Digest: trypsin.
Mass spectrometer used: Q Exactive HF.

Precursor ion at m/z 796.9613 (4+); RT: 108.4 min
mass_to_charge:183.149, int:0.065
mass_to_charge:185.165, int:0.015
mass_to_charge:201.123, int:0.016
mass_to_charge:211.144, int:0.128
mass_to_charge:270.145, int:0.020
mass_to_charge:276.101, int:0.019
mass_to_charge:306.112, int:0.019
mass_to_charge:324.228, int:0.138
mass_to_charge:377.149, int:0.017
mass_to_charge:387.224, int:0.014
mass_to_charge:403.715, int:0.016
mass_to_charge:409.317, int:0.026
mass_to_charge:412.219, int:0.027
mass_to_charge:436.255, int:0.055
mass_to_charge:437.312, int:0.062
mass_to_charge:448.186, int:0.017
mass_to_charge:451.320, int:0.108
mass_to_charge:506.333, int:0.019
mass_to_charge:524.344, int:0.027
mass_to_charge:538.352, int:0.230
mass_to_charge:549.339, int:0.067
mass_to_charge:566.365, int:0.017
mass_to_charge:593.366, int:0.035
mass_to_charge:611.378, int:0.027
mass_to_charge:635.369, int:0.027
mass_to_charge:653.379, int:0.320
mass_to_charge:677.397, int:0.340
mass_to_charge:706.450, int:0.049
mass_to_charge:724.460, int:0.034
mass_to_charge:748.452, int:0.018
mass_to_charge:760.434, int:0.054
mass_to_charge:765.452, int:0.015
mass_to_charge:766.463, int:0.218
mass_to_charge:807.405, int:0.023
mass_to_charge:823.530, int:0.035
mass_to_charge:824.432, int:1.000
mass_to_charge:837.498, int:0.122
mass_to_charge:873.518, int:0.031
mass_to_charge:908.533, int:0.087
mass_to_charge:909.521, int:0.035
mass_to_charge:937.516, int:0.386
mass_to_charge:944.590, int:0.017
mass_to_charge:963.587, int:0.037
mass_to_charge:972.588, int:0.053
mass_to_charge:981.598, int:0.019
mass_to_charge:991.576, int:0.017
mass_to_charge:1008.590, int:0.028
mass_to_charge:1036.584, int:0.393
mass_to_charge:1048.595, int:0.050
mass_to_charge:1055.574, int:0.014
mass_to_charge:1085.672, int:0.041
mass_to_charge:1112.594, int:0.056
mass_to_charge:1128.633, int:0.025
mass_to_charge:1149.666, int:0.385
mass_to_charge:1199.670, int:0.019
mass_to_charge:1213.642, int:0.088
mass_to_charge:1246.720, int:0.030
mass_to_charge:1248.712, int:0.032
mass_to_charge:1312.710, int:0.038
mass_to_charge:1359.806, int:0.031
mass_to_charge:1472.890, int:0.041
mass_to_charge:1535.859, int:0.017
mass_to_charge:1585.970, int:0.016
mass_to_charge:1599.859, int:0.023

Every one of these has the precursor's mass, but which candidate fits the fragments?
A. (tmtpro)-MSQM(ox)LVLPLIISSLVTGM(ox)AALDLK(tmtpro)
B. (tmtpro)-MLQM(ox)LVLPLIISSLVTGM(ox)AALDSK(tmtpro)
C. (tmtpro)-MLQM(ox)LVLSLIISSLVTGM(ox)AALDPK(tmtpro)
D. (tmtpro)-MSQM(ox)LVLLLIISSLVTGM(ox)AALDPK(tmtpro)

B, i.e. (tmtpro)-MLQM(ox)LVLPLIISSLVTGM(ox)AALDSK(tmtpro). How many b and y ions does each candidate match? 2 for A, 22 for B, 8 for C and 2 for D.

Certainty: 0.99
Assigned peaks:
824.432 b4
1036.584 b6
937.516 b5
1149.666 b7
677.397 b3
653.379 y3
538.352 y2
766.463 y4
324.228 int(LPL)
211.144 int(LP)
837.498 y5
451.320 y1
1213.642 y9
908.533 y6
549.339 b2
183.149 int(LP-CO)
437.312 int(LPLI)
1112.594 y8
436.255 b1
760.434 b4-CH4SO
972.588 b6-CH4SO
1048.595 y8-CH4SO
1085.672 b7-CH4SO
1472.890 b10
1312.710 y10
909.521 a5
1248.712 y10-CH4SO
1359.806 b9
873.518 b5-CH4SO
1246.720 b8
1008.590 a6
611.378 int(PLIISS)
635.369 y3-H2O
524.344 int(PLIIS)
807.405 b4-NH3
1599.859 y13
306.112 int(TGM(ox))
276.101 int(QM(ox))
748.452 y4-H2O
991.576 y7-CH4SO
1535.859 y13-CH4SO
377.149 int(TGM(ox)A)
201.123 int(IS)
1585.970 b11
387.224 int(SSLV)
1055.574 y7